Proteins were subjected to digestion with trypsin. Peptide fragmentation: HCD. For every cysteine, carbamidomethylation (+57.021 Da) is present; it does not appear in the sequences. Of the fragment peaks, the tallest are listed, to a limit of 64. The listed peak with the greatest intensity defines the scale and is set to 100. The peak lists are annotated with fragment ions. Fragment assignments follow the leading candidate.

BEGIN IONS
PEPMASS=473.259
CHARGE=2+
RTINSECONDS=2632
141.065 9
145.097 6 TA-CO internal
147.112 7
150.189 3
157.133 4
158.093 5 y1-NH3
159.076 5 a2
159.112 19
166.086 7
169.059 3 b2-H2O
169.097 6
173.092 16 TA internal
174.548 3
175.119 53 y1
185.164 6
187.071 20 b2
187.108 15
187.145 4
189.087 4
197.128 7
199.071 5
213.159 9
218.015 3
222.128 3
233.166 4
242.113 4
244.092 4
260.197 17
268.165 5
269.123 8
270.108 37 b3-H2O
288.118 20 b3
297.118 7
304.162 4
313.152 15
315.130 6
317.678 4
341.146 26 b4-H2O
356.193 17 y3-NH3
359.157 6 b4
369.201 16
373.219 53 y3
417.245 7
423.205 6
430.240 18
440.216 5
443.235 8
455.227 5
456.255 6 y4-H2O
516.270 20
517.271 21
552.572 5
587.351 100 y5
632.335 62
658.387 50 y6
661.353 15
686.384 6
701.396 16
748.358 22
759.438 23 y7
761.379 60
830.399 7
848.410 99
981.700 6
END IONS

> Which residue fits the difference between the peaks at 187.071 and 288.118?
The residue matching the gap of 101.047 is threonine (T), residue mass 101.048.

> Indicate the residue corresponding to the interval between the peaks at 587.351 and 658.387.
The difference is 71.036, which corresponds to alanine (A), residue mass 71.037.

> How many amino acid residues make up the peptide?
9 residues.

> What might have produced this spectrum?
ADTAITPTR (confidence 90%)

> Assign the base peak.
m/z 587.351 is assigned as y5, that is, the last 5 residues (ITPTR), charge 1+.